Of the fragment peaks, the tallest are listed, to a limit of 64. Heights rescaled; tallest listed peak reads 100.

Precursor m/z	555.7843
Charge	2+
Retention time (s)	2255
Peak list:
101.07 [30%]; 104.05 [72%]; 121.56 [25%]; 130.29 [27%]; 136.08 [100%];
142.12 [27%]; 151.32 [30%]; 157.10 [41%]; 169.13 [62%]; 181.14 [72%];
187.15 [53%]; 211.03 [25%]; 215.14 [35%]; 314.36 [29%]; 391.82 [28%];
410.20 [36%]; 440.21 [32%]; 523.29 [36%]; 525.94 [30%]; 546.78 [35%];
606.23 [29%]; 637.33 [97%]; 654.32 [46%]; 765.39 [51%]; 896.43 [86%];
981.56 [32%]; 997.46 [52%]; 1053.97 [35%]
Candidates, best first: {"LTMQNLNDR(+6)": "65%", "ITMQNLNDR(+6)": "25%"}
Fragment annotation (top candidate): {"181.14": "y1", "410.20": "y3", "523.29": "y4", "637.33": "y5", "765.39": "y6", "896.43": "y7", "997.46": "y8", "215.14": "b2", "440.21": "y7-NH3^2", "187.15": "a2", "546.78": "precursor-H2O^2", "101.07": "imm(Q)", "104.05": "imm(M)"}

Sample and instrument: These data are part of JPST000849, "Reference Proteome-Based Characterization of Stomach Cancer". Sample from Homo sapiens. Gastric cancer cell lysates mixed with a heavy SILAC-labelled reference proteome, digested, peptides fractionated, and fractions analysed by LC-MS/MS on a Q Exactive. Sample conditions: strain: SNU-1; material: cells; health: stomach cancer; fraction: fraction 7. Protease used: trypsin. Acquired on Q Exactive with HCD.